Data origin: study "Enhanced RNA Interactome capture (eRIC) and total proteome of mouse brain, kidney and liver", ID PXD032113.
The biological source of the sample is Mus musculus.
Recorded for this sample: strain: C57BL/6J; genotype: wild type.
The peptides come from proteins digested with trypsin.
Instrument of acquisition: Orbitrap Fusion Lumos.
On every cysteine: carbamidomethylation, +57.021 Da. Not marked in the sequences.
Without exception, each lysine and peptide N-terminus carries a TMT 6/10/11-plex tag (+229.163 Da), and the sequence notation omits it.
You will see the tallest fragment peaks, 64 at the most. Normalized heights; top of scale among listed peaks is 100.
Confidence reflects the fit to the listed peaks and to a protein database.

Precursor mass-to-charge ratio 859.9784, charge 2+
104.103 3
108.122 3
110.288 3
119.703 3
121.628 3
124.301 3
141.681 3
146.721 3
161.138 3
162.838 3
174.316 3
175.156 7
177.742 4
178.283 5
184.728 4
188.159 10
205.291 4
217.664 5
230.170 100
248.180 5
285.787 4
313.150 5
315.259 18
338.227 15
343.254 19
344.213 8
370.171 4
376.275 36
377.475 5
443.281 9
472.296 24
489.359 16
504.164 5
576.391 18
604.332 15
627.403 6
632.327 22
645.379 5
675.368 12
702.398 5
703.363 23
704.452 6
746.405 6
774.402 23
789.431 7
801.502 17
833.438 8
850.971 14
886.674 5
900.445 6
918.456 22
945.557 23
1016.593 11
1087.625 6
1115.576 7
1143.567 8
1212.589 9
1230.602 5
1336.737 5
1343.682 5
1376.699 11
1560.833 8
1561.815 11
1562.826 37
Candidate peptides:
#1 LECAASGPQSLK	0.99
PTMs: only the fixed ones
Calculated monoisotopic mass: 1717.9439 Da
Error: -0.9 ppm
Source protein: Fibronectin type III domain-containing protein 3B (Fndc3b, Q6NWW9)
Taxon: Mus musculus
Measured neutral mass: 1717.942 Da
Order not fixed by the main ion series: S6-G7
Marked peaks: {"tag ion": 230.170, "int(PQS)": 313.150, "a1": 315.259, "b1": 343.254, "int(SGPQ)": 370.171, "y1": 376.275, "b2": 472.296, "y2": 489.359, "y3": 576.391, "a3": 604.332, "b3": 632.327, "a4": 675.368, "b4": 703.363, "y4": 704.452, "a5": 746.405, "b5": 774.402, "y5": 801.502, "p-H2O^2": 850.971, "b7-H2O": 900.445, "b7": 918.456, "y7": 945.557, "y8": 1016.593, "y9": 1087.625, "a9": 1115.576, "b9": 1143.567, "b10-H2O": 1212.589, "b10": 1230.602, "b11": 1343.682, "y11": 1376.699}